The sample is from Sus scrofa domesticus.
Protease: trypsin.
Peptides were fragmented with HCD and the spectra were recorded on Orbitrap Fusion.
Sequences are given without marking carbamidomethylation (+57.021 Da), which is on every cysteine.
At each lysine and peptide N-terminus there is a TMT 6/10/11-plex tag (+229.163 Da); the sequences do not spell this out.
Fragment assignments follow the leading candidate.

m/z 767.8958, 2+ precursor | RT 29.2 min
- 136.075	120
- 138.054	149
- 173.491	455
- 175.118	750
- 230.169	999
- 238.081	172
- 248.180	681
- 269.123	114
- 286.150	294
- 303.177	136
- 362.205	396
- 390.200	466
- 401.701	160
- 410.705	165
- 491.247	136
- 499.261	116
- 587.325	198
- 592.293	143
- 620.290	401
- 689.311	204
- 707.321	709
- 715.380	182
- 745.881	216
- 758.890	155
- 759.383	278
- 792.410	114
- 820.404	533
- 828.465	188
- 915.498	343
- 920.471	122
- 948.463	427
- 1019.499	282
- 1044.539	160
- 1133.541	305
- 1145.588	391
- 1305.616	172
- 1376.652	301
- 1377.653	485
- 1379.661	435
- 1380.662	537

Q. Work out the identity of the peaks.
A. 175.12 y1 +R; 303.18 y2 +Q; 587.33 y5 +ANV; 715.38 y6 +Q; 828.47 y7 +L; 915.50 y8 +S; 1044.54 y9 +E; 1145.59 y10 +T; 390.20 b1 +C; 491.25 b2 +T; 620.29 b3 +E; 707.32 b4 +S; 820.40 b5 +L; 948.46 b6 +Q; 1019.50 b7 +A; 1133.54 b8 +N; 286.15 y2-NH3; 499.26 y4-NH3; 689.31 b4-H2O; 362.21 a1; 592.29 a3; 792.41 a5; 920.47 a6; 758.89 precursor-H2O++; 759.38 precursor-NH3++; 230.17 tag ion

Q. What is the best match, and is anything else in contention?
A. CTESLQANVQR (almost certain)

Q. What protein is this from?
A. 60S ribosomal protein L13 (A0A8D0RLQ4), residues 355 to 365; it is shared, with other genes numbering 2.

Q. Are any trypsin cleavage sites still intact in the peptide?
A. None present.